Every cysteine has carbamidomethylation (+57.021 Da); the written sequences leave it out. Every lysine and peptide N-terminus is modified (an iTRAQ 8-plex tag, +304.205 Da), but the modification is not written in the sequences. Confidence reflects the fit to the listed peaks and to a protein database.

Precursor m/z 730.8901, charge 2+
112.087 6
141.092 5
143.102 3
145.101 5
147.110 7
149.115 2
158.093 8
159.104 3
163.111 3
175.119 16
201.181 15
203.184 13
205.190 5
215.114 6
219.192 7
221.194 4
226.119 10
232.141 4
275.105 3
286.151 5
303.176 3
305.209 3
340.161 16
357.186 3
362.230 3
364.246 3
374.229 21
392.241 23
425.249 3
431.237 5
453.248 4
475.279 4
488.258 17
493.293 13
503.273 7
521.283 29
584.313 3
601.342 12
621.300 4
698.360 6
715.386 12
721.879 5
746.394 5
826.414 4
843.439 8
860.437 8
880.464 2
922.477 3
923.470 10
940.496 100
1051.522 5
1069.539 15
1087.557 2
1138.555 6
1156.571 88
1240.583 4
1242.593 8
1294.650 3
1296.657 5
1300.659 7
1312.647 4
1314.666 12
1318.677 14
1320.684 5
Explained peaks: 175.119: y1 +R; 232.141: y2 +G; 303.176: y3 +A; 431.237: y5 +GA; 488.258: y6 +G; 601.342: y7 +L; 715.386: y8 +N; 843.439: y9 +Q; 940.496: y10 +P; 1069.539: y11 +E; 392.241: b1 +S; 521.283: b2 +E; 746.394: b4 +PQ; 860.437: b5 +N; 1087.557: b8 +LGG; 158.093: y1-NH3; 215.114: y2-NH3; 286.151: y3-NH3; 357.186: y4-NH3; 584.313: y7-NH3; 698.360: y8-NH3; 826.414: y9-NH3; 923.470: y10-NH3; 1051.522: y11-H2O; 503.273: b2-H2O; 364.246: a1; 493.293: a2; 721.879: parent-H2O(2+); 226.119: internal PQ; 340.161: internal PQN; 453.248: internal PQNL; 112.087: immonium R-NH3
Best hit: SEPQNLGGAAGR
Assignment confidence: almost certain
PTMs: only the fixed ones | Calculated monoisotopic mass: 1459.7686 Da | Precursor error: -2.0 ppm | Explained intensity: 58% | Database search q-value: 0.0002 | Source protein: small monomeric GTPase (RAB5B, A0A452E3Q7) | Taxon: Capra hircus | Precursor neutral mass: 1459.766 Da | Stretches of unproven order: none

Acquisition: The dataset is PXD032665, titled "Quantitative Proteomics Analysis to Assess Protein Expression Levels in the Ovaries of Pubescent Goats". This sample is of Capra hircus origin. Sample details: strain: Anhui white goat; material: ovary; itraq mix: prepubertal and pubertal ovaries. Enzymatic digestion was performed using trypsin. The instrument was Q Exactive HF.